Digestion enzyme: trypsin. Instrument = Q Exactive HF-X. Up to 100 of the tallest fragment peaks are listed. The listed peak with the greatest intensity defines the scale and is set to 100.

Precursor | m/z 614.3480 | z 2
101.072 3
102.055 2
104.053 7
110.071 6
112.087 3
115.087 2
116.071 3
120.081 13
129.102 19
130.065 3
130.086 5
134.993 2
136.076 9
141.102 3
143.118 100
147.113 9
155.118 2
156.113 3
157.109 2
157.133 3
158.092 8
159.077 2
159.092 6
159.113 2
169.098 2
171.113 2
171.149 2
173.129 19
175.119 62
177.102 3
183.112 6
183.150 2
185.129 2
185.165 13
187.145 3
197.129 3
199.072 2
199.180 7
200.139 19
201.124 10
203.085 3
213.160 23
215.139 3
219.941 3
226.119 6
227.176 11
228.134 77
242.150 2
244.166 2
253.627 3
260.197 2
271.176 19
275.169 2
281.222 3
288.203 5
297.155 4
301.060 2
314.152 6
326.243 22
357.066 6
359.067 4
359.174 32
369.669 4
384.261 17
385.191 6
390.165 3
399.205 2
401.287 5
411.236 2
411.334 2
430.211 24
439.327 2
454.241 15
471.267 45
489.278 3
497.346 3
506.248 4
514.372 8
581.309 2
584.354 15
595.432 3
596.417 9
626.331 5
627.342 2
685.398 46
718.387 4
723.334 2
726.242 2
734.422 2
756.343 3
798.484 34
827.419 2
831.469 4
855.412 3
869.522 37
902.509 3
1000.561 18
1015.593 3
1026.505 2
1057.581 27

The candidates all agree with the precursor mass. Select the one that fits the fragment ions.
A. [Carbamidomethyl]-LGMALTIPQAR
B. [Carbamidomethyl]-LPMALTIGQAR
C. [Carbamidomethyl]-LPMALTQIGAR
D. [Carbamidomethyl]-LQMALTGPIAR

Candidate A.

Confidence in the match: 0.90
Annotation: imm(Q) (101.07), imm(M) (104.05), imm(R-NH3) (112.09), a1 (143.12), y1-H2O (157.11), int AL-CO (157.13), y1-NH3 (158.09), b1 (171.11), y1 (175.12), int AL (185.13), int LT-CO (187.15), int LT-H2O (197.13), a2 (200.14), int MA (203.09), int LT (215.14), int PQ (226.12), b2 (228.13), int PQA (297.16), b3 (359.17), b4 (430.21), y4-NH3 (454.24), y4 (471.27), y5 (584.35), b6-H2O (626.33), y6 (685.40), y7 (798.48), y8 (869.52), y9 (1000.56), y10 (1057.58)